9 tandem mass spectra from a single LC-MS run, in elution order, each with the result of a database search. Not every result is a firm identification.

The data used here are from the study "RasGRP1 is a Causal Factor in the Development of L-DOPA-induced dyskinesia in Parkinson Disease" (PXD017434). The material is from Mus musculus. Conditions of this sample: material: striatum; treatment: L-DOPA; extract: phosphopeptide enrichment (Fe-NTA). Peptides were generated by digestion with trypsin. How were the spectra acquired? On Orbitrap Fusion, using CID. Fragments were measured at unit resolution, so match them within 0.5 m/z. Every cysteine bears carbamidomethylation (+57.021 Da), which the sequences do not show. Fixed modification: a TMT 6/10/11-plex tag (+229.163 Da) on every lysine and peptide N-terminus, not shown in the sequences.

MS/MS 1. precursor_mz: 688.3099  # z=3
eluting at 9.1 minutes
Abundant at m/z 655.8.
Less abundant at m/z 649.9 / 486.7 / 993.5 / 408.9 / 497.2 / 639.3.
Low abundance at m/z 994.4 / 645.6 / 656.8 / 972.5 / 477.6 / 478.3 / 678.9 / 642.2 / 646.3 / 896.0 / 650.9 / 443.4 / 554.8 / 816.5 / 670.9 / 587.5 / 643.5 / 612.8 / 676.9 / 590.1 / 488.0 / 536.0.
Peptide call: GREEDSS[Phospho]PGPQSQSHR 85% / GREEDS[Phospho]SPGPQSQSHR 5%
Elemental formula: C76[13C]4H129N27[15N]O34P; Calculated mass: 2061.9068 Da; Cleavages seen: 2 of 15; Neutral mass: 2061.908 Da
Assignments (best match):
655.8  parent-98^3
486.7  b7-98^2
993.5  y9
408.9  b5^2
497.2  y9^2
994.4  y9 13C
972.5  b7-98

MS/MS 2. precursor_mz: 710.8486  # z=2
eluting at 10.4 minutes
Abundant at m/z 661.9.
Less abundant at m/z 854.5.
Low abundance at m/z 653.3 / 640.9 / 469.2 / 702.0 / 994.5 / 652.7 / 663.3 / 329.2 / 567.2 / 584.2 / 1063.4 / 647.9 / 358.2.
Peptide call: QPQRDAS[Phospho]PGR 90%
Elemental formula: C52[13C]4H95N19[15N]O21P; Calculated mass: 1419.6823 Da; Cleavages seen: 3 of 9; Neutral mass: 1419.683 Da
Assignments:
661.9  parent-98^2
854.5  b5
469.2  y5-98
702.0  parent-18^2
994.5  b7-98
329.2  y3
567.2  y5
1063.4  y9
358.2  b1

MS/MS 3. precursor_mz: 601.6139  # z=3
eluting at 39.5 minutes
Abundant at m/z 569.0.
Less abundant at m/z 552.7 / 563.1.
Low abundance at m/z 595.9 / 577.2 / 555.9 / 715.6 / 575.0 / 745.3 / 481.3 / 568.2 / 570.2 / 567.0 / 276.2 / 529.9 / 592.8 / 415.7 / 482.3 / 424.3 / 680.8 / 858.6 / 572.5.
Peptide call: EEQELHDIHS[Phospho]TR 95% / EEQELHDIHST[Phospho]R 5%
Elemental formula: C69[13C]4H117N21[15N]O29P; Calculated mass: 1801.8199 Da; Cleavages seen: 1 of 11; Neutral mass: 1801.820 Da
Assignments (best match):
569.0  parent-98^3
563.1  y4-17
595.9  parent-18^3
555.9  b7^2
715.6  b10-98^2

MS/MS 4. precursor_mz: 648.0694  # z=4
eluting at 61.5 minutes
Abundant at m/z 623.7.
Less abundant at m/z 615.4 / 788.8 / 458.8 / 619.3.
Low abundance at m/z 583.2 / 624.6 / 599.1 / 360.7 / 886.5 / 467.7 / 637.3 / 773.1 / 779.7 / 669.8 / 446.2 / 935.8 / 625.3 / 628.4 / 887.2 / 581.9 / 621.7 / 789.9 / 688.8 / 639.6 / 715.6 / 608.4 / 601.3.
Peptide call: LSYAGGRPPSYAGS[Phospho]PVHHAAER 75% / LSYAGGRPPS[Phospho]YAGSPVHHAAER 5%
Neutral mass: 2588.248 Da
Assignments (best match):
623.7  parent-98^4
788.8  b14-98^2
583.2  y5
360.7  y6^2
467.7  b7^2
669.8  b17^3

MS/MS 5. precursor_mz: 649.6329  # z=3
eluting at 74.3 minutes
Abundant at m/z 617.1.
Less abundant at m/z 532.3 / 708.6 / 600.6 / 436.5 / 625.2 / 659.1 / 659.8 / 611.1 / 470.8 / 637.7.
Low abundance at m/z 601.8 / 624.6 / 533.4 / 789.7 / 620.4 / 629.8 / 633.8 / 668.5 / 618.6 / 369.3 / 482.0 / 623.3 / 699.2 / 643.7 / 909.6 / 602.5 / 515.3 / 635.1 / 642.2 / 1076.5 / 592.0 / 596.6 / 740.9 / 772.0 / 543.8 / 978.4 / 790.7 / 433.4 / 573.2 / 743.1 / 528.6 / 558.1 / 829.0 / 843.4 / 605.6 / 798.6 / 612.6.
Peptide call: ARPTTDS[Phospho]FDDYPPR 90%
Elemental formula: C79[13C]4H125N21[15N]O30P; Calculated mass: 1945.8774 Da; Cleavages seen: 4 of 13; Neutral mass: 1945.877 Da
Assignments:
617.1  parent-98^3
532.3  y4
708.6  b10^2
436.5  b6^2
659.1  b10-98^2
470.8  b7-98^2
637.7  y10-18^2
533.4  y4 13C
369.3  y3
643.7  parent-18^3
909.6  y7

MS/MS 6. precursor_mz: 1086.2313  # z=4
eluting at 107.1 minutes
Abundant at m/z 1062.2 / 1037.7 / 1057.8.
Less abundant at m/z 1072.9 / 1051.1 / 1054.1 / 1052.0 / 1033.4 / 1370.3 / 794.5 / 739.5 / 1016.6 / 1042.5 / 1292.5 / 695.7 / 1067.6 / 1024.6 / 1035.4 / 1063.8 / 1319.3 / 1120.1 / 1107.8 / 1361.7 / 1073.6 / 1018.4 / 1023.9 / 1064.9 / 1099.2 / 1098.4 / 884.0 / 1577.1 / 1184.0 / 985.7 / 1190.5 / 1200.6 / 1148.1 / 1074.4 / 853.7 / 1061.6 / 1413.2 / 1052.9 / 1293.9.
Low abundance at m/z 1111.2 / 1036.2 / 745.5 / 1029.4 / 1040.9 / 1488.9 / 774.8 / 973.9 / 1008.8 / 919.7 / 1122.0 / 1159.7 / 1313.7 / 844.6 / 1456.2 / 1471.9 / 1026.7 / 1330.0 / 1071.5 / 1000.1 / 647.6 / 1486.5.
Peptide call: ETTQPETCDGHGCETVS[Phospho]PSNSATPVSLGVQS[Phospho]PEHK 50% / ETTQPETCDGHGCET[Phospho]VSPSNSATPVSLGVQS[Phospho]PEHK 10% / ETT[Phospho]QPETCDGHGCETVSPSNSATPVSLGVQS[Phospho]PEHK 10% / ET[Phospho]TQPETCDGHGCETVSPSNSATPVSLGVQS[Phospho]PEHK 5%
Neutral mass: 4340.896 Da
Assignments (best match):
1062.2  parent-98^4
1072.9  y18^2
1051.1  b17-98^2
739.5  y4
1016.6  b7 or b16^2
1292.5  b21^2
695.7  y10^2
1035.4  y7-98
1190.5  y8

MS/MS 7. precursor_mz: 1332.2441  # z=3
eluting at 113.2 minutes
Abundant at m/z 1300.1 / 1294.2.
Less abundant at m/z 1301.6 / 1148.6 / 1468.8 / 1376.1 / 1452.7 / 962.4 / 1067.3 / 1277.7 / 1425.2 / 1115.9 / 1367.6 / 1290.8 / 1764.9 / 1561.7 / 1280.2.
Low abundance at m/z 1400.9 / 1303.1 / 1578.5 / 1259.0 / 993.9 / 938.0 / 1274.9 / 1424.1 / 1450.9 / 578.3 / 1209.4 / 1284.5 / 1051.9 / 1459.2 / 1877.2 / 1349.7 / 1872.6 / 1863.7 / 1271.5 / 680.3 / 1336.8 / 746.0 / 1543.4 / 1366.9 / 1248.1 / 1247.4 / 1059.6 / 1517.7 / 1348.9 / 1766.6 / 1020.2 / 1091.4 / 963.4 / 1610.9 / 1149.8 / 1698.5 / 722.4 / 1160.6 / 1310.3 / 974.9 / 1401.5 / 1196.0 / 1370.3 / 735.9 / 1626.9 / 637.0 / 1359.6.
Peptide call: EGSS[Phospho]EKDEGEQEEEEGETEAEGEGEEAEAK 45% / EGS[Phospho]SEKDEGEQEEEEGETEAEGEGEEAEAK 40%
Neutral mass: 3993.710 Da
Assignments (best match):
1148.6  y9
1452.7  b22^2
962.4  y7
1067.3  b15-98^2
1277.7  y10
1764.9  y15
938.0  b13-98^2
1424.1  b21^2
1271.5  b7
680.3  b9-98^2
1348.9  y11
963.4  y7 13C

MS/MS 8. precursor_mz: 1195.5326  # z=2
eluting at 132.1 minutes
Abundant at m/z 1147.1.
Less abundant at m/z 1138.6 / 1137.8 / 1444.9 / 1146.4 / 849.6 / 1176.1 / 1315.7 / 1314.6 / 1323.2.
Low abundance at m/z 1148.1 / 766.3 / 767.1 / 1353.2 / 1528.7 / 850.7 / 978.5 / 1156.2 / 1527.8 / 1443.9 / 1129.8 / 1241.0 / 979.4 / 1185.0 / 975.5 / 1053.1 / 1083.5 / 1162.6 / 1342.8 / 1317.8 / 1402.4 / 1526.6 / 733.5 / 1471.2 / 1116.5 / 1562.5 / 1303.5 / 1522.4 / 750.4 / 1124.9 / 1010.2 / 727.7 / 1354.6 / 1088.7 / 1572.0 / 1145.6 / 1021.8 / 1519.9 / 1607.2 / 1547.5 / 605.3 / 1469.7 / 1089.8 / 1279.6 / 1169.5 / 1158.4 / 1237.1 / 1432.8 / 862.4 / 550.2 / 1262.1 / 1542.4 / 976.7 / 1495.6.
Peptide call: NSGYDT[Phospho]EPEIIEETNVDR 90%
Elemental formula: C94[13C]4H154N24[15N]O42P; Calculated mass: 2389.0525 Da; Cleavages seen: 6 of 17; Neutral mass: 2389.051 Da
Assignments:
849.6  b6-98
1314.6  y11
766.3  b5
1528.7  b11
850.7  b6-98 13C
978.5  b7-98
1443.9  y12
979.4  b7-98 13C
975.5  y8
1317.8  b10-98
1526.6  y13-98
733.5  y6
976.7  y8 13C

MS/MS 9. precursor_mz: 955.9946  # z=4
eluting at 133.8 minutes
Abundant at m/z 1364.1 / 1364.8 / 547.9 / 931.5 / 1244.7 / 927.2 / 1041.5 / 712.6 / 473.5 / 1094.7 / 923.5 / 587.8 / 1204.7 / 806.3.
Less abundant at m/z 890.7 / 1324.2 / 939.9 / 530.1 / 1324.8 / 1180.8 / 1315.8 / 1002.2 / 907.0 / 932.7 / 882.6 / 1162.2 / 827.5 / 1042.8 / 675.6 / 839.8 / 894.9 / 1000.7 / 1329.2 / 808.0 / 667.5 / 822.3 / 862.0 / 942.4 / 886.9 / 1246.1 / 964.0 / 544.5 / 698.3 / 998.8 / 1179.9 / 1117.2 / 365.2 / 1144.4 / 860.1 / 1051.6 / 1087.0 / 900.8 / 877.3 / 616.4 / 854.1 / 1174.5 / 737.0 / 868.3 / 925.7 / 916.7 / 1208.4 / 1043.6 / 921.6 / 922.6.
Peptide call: LPEDDEPPARPPAPAGAS[Phospho]PLAEPAAPPSTPAAPK 85%
Elemental formula: C162[13C]8H269N40[15N]2O55P; Calculated mass: 3819.9490 Da; Cleavages seen: 7 of 33; Neutral mass: 3819.949 Da
Assignments:
1364.1  b25^2 or b26-98^2
547.9  y9^2
931.5  parent-98^4
1244.7  b22^2
712.6  y5
473.5  y2
1094.7  y9
882.6  y7-18
675.6  b10^2
808.0  b13^2
544.5  y3
900.8  y7 or y26^3